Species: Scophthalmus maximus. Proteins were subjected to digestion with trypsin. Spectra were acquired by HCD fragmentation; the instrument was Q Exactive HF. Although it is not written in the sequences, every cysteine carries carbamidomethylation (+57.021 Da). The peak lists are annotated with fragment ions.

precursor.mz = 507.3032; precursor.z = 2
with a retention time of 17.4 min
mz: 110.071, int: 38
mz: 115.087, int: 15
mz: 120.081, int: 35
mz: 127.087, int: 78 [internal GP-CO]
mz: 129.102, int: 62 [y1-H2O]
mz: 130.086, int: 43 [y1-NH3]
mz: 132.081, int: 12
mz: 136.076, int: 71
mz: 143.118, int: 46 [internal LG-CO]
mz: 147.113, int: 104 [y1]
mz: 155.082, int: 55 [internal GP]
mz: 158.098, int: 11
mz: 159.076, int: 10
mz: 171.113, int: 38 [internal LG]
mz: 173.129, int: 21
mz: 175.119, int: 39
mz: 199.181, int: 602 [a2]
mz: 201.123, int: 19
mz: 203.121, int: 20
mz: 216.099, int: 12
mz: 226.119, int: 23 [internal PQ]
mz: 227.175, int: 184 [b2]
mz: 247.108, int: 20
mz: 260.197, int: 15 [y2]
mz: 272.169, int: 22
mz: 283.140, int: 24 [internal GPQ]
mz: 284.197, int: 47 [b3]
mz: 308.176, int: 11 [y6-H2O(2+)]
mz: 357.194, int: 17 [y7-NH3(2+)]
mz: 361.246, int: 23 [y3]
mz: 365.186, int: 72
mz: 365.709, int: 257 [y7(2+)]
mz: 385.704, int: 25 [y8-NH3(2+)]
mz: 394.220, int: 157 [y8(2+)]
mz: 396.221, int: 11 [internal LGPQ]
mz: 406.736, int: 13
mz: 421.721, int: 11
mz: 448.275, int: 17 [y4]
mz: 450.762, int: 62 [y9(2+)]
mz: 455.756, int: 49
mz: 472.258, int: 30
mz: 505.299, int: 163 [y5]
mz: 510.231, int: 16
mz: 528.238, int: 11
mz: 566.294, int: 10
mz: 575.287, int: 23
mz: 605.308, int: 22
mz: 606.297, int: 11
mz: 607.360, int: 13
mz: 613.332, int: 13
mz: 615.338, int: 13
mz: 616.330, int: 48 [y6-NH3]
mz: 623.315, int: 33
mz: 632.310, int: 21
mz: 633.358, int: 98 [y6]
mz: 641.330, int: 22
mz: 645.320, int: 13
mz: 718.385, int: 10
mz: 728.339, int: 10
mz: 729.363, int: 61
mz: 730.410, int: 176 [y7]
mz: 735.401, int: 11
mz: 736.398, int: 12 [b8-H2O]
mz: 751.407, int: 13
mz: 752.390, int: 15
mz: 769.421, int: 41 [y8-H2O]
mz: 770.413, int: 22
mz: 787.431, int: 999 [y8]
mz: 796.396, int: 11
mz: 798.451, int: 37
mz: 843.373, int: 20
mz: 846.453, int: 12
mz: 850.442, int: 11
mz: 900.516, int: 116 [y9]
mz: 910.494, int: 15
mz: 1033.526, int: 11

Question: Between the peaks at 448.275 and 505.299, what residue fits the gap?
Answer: Taking the difference yields 57.024, in agreement with glycine (G), residue mass 57.021.

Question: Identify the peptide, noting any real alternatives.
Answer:
1) LLGPQGSTIK	very strong

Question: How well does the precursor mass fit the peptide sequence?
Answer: +0.1 ppm, based on a calculated m/z of 507.3031.

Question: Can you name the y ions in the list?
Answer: y1, y2, y3, y4, y5, y6, y7, y8 and y9.